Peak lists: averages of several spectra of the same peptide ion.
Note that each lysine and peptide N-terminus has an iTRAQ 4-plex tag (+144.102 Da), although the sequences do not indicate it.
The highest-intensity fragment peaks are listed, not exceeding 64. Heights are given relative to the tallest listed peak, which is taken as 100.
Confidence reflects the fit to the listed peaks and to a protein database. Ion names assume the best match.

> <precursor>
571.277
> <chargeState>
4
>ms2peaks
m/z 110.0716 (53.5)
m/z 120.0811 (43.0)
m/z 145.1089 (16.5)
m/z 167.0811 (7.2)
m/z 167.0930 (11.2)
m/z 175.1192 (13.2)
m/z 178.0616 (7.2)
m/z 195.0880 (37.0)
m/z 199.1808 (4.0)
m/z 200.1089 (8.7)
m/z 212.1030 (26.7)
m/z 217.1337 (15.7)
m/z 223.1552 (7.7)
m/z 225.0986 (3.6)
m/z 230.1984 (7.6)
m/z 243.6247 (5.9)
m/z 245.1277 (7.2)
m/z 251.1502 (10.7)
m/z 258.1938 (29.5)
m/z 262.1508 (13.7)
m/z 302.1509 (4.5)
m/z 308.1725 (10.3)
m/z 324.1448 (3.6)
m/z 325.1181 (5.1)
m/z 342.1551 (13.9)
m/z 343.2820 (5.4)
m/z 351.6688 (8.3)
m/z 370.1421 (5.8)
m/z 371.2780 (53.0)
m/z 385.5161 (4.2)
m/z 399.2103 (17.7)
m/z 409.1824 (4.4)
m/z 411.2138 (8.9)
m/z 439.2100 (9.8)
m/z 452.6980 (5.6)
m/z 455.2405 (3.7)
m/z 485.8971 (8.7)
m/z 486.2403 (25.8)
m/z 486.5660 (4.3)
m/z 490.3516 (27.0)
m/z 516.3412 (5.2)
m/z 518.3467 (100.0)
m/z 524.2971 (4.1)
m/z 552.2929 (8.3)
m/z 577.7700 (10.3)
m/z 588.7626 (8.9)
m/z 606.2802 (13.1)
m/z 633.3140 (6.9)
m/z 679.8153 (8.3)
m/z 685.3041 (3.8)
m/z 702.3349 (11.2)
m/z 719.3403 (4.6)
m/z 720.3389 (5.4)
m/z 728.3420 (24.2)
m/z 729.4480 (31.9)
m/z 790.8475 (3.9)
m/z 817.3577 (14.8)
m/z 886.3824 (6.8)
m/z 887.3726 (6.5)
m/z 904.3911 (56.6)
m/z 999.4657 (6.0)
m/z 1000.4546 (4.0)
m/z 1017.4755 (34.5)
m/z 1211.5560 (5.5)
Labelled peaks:
175.1192  y1
262.1508  y2
399.2103  y3
200.1089  y3(2+)
486.2403  y4
243.6247  y4(2+)
633.3140  y5
258.1938  b1
371.2780  b2
518.3467  b3
729.4480  b5
245.1277  y2-NH3
702.3349  y6-H3PO4
351.6688  y6-H3PO4(2+)
817.3577  y7-H3PO4
409.1824  y7-H3PO4(2+)
904.3911  y8-H3PO4
452.6980  y8-H3PO4(2+)
1017.4755  y9-H3PO4
577.7700  y10-H3PO4(2+)
1211.5560  y11-H3PO4
606.2802  y11-H3PO4(2+)
679.8153  y12-H3PO4(2+)
728.3420  y13-H3PO4(2+)
230.1984  a1
343.2820  a2
490.3516  a3
167.0930  internal GH-CO
195.0880  internal GH
212.1030  internal PN
223.1552  internal HL-CO
225.0986  internal SH
251.1502  internal HL
302.1509  internal PFG
308.1725  internal GHL
342.1551  internal FGH
439.2100  internal PFGH
455.2405  internal FGHL
552.2929  internal PFGHL
110.0716  imm H
120.0811  imm F
145.1089  tag ion
Peptide candidates:
1. LIFPNPFGHLSDS[Phospho]FSHSR: high
Modifications: phosphorylation on S13
Chemical formula: C99[13C]3H149N27[15N]O30P
Theoretical neutral mass: 2281.0803 Da
Bond coverage: 9 of 17
From protein: Sequestosome-1 (Sqstm1, Q64337)
Protein positions: 166-183
Taxon: Mus musculus

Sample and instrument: Species of origin: Mus musculus. Ion dissociation was performed by HCD.